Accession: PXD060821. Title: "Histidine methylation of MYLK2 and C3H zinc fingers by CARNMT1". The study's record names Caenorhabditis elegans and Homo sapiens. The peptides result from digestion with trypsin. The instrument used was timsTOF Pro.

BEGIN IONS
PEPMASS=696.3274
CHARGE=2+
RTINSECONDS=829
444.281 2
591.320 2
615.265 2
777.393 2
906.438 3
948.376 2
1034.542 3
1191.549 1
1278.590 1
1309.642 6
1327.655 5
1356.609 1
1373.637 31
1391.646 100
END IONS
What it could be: {"[Acetyl]-AEDKEWM[Oxidation]PVTK": "uncertain, 40%"}
Precursor neutral mass: 1390.640 Da
Annotation:
- y4, 444.28
- y5, 591.32
- b5, 615.27
- y6, 777.39
- y7, 906.44
- b7, 948.38
- y8, 1034.54
- y10, 1278.59
- precursor, 1391.65